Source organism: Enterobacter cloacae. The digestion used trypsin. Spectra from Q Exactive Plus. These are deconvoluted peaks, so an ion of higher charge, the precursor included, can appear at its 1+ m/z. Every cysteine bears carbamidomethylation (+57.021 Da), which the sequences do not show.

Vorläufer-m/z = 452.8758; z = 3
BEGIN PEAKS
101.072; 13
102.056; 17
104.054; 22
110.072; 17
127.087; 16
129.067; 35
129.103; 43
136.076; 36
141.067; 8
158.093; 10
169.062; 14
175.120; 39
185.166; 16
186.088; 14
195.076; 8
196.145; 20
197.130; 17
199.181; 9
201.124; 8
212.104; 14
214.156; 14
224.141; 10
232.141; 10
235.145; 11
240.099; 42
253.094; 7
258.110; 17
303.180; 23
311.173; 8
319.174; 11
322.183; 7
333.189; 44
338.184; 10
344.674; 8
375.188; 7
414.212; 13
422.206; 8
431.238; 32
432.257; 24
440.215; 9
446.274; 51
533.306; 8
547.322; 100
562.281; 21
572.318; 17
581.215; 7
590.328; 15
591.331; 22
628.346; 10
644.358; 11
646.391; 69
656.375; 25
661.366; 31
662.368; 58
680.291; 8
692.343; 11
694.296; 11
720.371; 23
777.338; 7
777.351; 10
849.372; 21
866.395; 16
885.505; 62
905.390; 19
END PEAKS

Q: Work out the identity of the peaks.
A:
y1: 175.120
y2: 232.141
y3: 303.180
y4: 431.238
y5: 562.281
b5: 581.215
b6: 694.296
y1-NH3: 158.093
y4-NH3: 414.212
b7-H2O: 777.338
Q immonium: 101.072
M immonium: 104.054
H immonium: 110.072

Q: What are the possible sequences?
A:
#1 CPHDALTMQAGR	confident